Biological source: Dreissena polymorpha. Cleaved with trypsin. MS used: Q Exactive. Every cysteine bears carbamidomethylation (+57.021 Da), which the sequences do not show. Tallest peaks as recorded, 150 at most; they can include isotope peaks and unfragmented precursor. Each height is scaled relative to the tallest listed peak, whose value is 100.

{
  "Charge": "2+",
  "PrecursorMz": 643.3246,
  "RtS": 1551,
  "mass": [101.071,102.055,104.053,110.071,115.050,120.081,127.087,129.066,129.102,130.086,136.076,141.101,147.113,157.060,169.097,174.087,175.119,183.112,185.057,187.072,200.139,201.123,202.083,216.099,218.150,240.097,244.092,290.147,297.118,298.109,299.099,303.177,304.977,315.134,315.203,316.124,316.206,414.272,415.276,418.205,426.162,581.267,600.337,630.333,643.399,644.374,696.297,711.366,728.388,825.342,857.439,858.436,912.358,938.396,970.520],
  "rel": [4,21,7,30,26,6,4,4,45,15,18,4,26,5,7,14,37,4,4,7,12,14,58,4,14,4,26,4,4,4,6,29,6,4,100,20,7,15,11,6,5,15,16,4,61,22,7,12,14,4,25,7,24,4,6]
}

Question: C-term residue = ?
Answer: K, lysine.

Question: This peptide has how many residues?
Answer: Residue count: 12.

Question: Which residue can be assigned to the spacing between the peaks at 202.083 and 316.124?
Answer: Observed difference: 114.041. Matching residue: asparagine (N). Residue mass: 114.043.

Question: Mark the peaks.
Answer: 147.113 (y1 +K), 218.150 (y2 +A), 315.203 (y3 +P), 414.272 (y4 +V), 600.337 (y6 +GE), 728.388 (y7 +Q), 857.439 (y8 +E), 970.520 (y9 +I), 202.083 (b2 +NS), 316.124 (b3 +N), 129.102 (y1-H2O), 130.086 (y1-NH3), 200.139 (y2-H2O), 201.123 (y2-NH3), 711.366 (y7-NH3), 185.057 (b2-NH3), 298.109 (b3-H2O), 299.099 (b3-NH3), 174.087 (a2), 141.101 (int PA-CO), 169.097 (int PA), 187.072 (int GE), 101.071 (immonium Q), 102.055 (immonium E), 316.206 (y3 M+1), 858.436 (y8 M+1)

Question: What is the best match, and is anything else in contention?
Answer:
1. NSNIEQGEVPAK 99%

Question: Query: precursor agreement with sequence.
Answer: The computed m/z is 643.3228; the error is therefore +2.8 ppm.

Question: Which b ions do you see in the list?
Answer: b2 and b3.